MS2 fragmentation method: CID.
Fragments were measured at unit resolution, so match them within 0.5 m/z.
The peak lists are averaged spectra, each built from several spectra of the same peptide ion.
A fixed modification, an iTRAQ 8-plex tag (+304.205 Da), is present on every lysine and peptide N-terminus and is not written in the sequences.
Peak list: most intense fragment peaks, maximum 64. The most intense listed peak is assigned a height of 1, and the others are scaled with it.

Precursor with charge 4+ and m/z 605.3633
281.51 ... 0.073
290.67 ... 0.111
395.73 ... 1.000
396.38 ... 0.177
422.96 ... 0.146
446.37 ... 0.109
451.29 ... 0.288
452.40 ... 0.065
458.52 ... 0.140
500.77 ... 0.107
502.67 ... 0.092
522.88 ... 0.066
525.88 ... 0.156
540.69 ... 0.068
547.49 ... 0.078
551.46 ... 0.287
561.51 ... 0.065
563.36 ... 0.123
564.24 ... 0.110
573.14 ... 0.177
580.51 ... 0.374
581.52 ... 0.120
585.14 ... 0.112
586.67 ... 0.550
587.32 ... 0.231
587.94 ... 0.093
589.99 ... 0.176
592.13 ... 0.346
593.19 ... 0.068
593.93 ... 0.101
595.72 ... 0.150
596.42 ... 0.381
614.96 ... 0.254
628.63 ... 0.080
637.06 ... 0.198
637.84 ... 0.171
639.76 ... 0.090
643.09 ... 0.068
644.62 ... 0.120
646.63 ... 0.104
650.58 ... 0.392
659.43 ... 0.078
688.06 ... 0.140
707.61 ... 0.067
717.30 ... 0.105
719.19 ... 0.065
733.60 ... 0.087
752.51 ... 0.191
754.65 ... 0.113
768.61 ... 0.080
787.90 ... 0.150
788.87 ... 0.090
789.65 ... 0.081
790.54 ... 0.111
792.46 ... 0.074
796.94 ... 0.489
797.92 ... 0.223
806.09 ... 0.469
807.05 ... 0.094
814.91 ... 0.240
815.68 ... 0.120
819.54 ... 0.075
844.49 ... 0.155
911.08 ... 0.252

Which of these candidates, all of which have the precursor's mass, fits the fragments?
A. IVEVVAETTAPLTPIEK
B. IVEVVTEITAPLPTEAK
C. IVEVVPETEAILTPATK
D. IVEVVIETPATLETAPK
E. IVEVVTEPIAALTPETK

(A)
How many b and y ions match? 15 for A, 5 for B, 4 for C, 4 for D and 4 for E.

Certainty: 99%
Fragment matches:
| m/z | ion |
|---|---|
| 451.29 | y1 |
| 580.51 | y2 |
| 790.54 | y4 |
| 395.73 | y4²⁺ |
| 446.37 | y5²⁺ |
| 551.46 | y7²⁺ |
| 586.67 | y8²⁺ |
| 688.06 | y10²⁺ |
| 752.51 | y11²⁺ |
| 787.90 | y12²⁺ |
| 844.49 | b5 |
| 659.43 | b10²⁺ |
| 814.91 | b13²⁺ |
| 563.36 | y2-NH3 |
| 650.58 | b10-H2O²⁺ |
| 806.09 | b13-H2O²⁺ |
| 452.40 | y1 M+1 |
| 581.52 | y2 M+1 |